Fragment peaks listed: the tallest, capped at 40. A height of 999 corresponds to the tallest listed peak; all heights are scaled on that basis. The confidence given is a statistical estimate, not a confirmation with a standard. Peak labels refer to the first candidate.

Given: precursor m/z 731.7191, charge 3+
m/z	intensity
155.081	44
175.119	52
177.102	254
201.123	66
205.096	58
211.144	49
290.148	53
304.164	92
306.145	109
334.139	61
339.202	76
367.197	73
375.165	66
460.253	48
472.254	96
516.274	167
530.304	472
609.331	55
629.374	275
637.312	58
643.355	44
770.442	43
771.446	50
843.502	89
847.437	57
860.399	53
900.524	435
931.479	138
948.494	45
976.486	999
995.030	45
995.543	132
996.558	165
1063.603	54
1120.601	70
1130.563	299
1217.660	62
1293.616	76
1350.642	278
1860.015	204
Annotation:
* 175.119 = y1
* 530.304 = y5
* 629.374 = y6
* 843.502 = y8
* 900.524 = y9
* 1120.601 = y11
* 1217.660 = y12
* 609.331 = y12^2
* 1860.015 = y17
* 995.030 = y18^2
* 205.096 = b1
* 334.139 = b2
* 637.312 = b4
* 847.437 = b6
* 976.486 = b7
* 1130.563 = b9
* 1293.616 = b10
* 1350.642 = b11
* 177.102 = a1
* 306.145 = a2
* 948.494 = a7
* 155.081 = int(PG)
* 201.123 = int(TV)
* 211.144 = int(PL)
* 375.165 = int(PGYG)
Leading candidate: (cam)-FEFRPLEPGYGLTVGNALR (80%); FE(cam)FRPLEPGYGLTVGNALR (5%); something unlisted (15%)
Taxon: Flavobacterium johnsoniae

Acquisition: Sample species: Flavobacterium johnsoniae. The sample: strain: CJ1827 (streptomycin-resistant derivative of ATCC 17061); material: cell lysate; medium: Casitone Yeast Extract (CYE); extract: anti-GFP co-immunoprecipitation after DSSO cross-linking. The protease used was trypsin. The instrument used was Q Exactive Plus. The software merged each recognised isotope cluster into one peak at charge 1.